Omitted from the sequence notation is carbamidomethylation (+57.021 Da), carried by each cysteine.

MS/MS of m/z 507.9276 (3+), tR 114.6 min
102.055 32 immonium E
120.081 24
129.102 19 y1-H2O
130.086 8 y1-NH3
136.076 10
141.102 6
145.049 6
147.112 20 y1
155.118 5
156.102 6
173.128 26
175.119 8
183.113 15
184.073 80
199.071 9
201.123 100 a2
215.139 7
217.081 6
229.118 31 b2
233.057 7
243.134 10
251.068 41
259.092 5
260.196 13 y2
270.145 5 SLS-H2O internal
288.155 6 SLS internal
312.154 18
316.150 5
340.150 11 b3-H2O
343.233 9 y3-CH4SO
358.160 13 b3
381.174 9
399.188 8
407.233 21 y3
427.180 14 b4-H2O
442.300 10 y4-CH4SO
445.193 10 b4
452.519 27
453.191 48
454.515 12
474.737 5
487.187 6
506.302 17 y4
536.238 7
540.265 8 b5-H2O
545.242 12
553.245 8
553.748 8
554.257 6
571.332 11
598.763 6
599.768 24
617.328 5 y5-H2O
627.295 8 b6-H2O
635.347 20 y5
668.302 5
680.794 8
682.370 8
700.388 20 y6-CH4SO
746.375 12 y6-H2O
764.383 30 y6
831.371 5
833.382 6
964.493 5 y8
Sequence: DLESLSIEEVM[+15.9949]LK, probability 99%
PTMs: oxidation on M11
Molecular formula: C65H112N14O25S
Mass error: -2.2 ppm
Share of listed intensity explained: 46%
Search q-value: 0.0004
Protein: superoxide dismutase (D9Q98_001552, A0A9D4TV03)
Location: 48-60
Residues the ladder does not order: D1-L2, S6-I7

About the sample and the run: Organism(s): Chlorella vulgaris. Recorded for this sample: material: whole cells; treatment: spark discharge; extract: pellet; time: directly processed. Proteolysis was carried out with trypsin. Which instrument and fragmentation? Q Exactive and HCD.